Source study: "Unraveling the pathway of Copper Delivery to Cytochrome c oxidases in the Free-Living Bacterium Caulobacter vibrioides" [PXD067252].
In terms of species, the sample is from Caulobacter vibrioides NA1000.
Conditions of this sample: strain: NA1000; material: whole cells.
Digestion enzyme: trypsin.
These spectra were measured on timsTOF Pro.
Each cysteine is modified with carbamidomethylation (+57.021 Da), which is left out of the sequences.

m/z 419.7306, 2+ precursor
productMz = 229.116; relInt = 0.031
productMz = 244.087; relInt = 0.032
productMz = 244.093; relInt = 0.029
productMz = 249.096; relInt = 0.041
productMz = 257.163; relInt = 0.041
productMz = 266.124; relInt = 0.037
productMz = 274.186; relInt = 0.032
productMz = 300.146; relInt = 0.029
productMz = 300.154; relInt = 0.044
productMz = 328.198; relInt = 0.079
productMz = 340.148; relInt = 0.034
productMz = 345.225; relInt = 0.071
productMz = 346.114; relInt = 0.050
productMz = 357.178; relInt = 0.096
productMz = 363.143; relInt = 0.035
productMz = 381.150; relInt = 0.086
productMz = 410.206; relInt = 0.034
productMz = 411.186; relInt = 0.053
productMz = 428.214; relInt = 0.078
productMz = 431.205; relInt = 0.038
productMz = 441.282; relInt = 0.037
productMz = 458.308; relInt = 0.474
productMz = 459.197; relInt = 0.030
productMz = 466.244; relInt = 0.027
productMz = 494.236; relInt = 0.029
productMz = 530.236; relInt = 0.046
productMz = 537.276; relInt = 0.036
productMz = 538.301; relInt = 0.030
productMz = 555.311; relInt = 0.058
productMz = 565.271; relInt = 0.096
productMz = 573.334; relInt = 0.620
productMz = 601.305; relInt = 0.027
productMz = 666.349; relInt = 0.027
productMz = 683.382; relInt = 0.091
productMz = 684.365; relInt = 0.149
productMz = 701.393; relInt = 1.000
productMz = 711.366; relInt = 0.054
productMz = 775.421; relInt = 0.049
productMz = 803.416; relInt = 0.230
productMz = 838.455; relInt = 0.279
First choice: HQDLAVR [very high, 99%]
Elemental formula: C35H59N13O11
Calculated mass: 837.4457 Da
Mass error: +1.1 ppm
Matched intensity: 81%
Bond coverage: 5 of 6
Species: Caulobacter vibrioides
Neutral mass: 837.447 Da
Peptide ends: one end was not made by the enzyme
Residues whose order the peaks leave open: V6-R7
Assignments: 701.393: y6, 573.334: y5, 458.308: y4, 838.455: p, 684.365: y6-NH3, 565.271: b5, 357.178: internal QDL, 683.382: y6-H2O, 381.150: b3, 328.198: y3-NH3, 428.214: internal QDLA, 345.225: y3, 300.154: internal DLA, 257.163: y2-NH3, 249.096: b2-NH3, 441.282: y4-NH3, 266.124: b2, 537.276: a5, 363.143: b3-H2O, 274.186: y2, 229.116: internal DL, 244.093: internal QD, 494.236: b4